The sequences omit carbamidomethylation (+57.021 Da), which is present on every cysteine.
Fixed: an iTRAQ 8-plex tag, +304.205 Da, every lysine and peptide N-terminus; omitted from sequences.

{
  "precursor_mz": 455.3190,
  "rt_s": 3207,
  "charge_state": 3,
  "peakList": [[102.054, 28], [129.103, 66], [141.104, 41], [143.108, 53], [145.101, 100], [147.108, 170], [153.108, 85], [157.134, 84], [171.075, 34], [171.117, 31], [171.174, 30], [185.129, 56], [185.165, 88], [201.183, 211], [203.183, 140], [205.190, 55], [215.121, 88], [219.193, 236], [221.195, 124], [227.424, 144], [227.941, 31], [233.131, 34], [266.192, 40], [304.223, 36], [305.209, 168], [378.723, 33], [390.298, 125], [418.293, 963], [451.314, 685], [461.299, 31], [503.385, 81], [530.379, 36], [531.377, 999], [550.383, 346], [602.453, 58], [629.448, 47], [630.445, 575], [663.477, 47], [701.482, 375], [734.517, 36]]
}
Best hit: ILVAIVK
Confidence: fairly confident, 85%
Close rivals: LIVALVK, doubtful, 10%
PTMs: only the fixed ones | Formula: C51[13C]14H118N14[15N]2O14 | Monoisotopic mass: 1362.9424 Da | Bonds covered: 6 of 6 | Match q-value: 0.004 | Precursor neutral mass: 1362.935 Da | Residues whose order the peaks leave open: none
Identified fragments under the best match: 157.134 int AI-CO; 185.129 int AI; 305.209 cleaved tag; 390.298 a1; 418.293 b1; 451.314 y1; 503.385 a2; 531.377 b2; 550.383 y2; 602.453 a3; 630.445 b3; 701.482 b4

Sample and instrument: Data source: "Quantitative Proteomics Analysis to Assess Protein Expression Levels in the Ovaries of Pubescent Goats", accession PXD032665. Organism of origin: Capra hircus. Sample conditions: strain: Anhui white goat; material: ovary; itraq mix: prepubertal and pubertal ovaries. The protease used was trypsin. Instrument used: Q Exactive HF.